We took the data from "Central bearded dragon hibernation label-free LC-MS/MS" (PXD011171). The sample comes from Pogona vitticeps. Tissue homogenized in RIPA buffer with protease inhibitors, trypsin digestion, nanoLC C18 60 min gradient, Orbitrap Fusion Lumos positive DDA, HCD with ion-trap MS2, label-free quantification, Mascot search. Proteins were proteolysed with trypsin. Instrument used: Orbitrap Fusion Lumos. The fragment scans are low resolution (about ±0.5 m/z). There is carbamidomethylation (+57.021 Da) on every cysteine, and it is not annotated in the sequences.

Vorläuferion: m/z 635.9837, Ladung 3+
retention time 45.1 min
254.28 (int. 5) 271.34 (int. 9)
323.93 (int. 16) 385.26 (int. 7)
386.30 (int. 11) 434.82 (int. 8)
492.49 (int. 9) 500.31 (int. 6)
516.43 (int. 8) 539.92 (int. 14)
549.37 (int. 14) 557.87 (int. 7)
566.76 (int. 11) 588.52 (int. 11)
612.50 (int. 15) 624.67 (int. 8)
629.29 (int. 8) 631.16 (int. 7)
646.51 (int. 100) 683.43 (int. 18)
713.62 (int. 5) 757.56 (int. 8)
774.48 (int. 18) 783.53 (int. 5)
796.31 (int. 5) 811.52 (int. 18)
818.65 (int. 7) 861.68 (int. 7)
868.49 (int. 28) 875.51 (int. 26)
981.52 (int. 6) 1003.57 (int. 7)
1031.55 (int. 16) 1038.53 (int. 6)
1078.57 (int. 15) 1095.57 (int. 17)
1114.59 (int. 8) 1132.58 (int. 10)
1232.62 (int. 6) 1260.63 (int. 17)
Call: NRPPFAQGYTQPGPGYR
Match confidence: confident, 99%
Modified residues: none
Molecular formula: C86H124N26O24
Source protein: Protein TFG isoform X1 (TFG, A0A6J0T0Z9)
Precursor neutral mass: 1904.929 Da
Residues whose order the peaks leave open: N1-R2, P3-A6, P14-R17
Peak identities: 254.28 (b(2)-NH3), 271.34 (b(2)), 323.93 (y(6)++), 434.82 (b(8)++), 492.49 (y(4)), 516.43 (b(9)++), 549.37 (y(5)), 557.87 (b(10)-H2O++), 566.76 (b(10)++), 612.50 (y(11)++ or b(5)), 629.29 (y(6)-NH3), 631.16 (b(11)++), 646.51 (y(6)), 683.43 (b(6)), 774.48 (y(7)), 783.53 (a(7)), 811.52 (b(7)), 818.65 (y(15)++), 868.49 (b(8)), 875.51 (y(8)), 1031.55 (b(9)), 1038.53 (y(9)), 1078.57 (y(10)-NH3), 1095.57 (y(10)), 1114.59 (b(10)-H2O), 1132.58 (b(10)), 1260.63 (b(11))